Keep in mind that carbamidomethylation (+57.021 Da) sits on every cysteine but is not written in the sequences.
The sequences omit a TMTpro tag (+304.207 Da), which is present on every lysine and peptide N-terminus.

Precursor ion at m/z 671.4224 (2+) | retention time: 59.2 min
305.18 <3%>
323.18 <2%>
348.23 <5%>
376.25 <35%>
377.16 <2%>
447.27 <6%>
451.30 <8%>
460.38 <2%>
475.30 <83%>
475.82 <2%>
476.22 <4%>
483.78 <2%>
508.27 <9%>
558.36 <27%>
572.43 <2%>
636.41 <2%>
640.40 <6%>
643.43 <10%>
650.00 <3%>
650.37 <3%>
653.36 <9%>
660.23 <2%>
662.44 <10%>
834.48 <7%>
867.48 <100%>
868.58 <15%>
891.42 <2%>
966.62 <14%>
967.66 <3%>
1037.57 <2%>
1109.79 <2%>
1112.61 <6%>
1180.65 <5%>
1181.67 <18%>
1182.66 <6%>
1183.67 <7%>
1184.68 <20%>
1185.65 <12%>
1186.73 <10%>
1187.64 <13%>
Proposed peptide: AVPVYGK
Confidence: 99%
Mods: only the fixed ones | Formula: C51[13C]14H106N10[15N]4O15 | Matched intensity: 67% | Bond coverage: 5 of 6 | Neutral mass: 1340.830 Da | Residues whose order the peaks leave open: V4-Y5
Fragment assignments: 867.48 = y5, 475.30 = b2, 376.25 = b1, 868.58 = y5 M+1, 966.62 = y6, 643.43 = a4, 662.44 = precursor-H2O²⁺, 508.27 = y2, 653.36 = y3-H2O or b4-H2O, 451.30 = y1, 834.48 = b5, 447.27 = a2, 348.23 = a1, 967.66 = y6 M+1, 572.43 = b3, 377.16 = b1 M+1, 483.78 = y6²⁺, 891.42 = b6

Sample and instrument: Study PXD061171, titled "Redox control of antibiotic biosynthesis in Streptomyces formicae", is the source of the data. Sample source (organism): Streptomyces formicae. Experimental condition: material: whole-cell biomass; medium: SFM agar; time: 5 days growth. The protease here was trypsin. MS/MS on Orbitrap Eclipse, fragmentation by CID. MS2 resolution: low (0.5 m/z tolerance).